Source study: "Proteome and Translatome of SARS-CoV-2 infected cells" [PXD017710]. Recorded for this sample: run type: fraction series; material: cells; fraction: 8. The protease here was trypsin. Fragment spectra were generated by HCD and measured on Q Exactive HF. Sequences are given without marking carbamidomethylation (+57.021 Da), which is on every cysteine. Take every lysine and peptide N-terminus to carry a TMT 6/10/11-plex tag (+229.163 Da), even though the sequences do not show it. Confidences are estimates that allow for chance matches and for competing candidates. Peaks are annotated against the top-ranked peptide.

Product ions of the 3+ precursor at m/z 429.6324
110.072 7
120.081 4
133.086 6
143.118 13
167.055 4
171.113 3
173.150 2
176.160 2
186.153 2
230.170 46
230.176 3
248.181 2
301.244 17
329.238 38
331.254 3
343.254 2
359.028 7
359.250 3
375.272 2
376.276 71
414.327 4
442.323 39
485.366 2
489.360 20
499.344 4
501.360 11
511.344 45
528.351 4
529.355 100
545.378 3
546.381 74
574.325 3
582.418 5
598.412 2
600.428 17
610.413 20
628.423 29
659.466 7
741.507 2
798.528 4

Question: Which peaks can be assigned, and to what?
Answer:
y1	376.28
y2	489.36
y3	546.38
y4	659.47
b1	329.24
b2	442.32
b3	529.36
b4	628.42
b5	741.51
b6	798.53
y1-17	359.25
b3-18	511.34
b4-18	610.41
a1	301.24
a2	414.33
a3	501.36
a4	600.43
int. IG-28	143.12
int. IG	171.11
cleaved tag	230.17

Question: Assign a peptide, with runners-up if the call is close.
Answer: VLSVIGLK (99%)

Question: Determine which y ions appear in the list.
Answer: y1, y2, y3 and y4.